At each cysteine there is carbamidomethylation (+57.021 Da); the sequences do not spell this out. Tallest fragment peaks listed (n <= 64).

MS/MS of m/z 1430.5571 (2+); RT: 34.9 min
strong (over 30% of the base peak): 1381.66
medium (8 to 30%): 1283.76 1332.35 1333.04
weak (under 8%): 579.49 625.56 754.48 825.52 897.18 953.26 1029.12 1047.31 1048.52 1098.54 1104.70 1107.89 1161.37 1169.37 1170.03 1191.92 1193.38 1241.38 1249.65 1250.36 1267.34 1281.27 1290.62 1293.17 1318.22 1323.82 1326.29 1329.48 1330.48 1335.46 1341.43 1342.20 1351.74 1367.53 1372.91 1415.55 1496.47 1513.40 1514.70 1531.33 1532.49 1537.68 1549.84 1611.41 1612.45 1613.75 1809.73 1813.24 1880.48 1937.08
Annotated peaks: 825.52 [y9+]; 1249.65 [y13+]; 1531.33 [y15+ +S(ph)D]; 1329.48 [b12+]; 1611.41 [b14+ +S(ph)D]; 1809.73 [b16-H3PO4+]; 1381.66 [prec-H3PO4++]; 1532.49 [y15+ 13C]; 1612.45 [b14+ 13C]
Leading candidate: LPAPAKPEQDS(ph)DS(ph)DS(ph)EGAAEGPAGAPR
Match probability: 75%
Other candidates: something else 25%

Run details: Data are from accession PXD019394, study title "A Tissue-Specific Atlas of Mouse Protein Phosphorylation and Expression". The origin of the sample is Mus musculus. Experimental condition: run type: fraction series; material: testis; extract: phosphopeptides, SCX-IMAC enrichment; fraction: 9. Proteins were subjected to digestion with trypsin. Tandem mass spectra were obtained on LTQ Orbitrap by means of CID fragmentation. Fragments were measured at unit resolution, so match them within 0.5 m/z.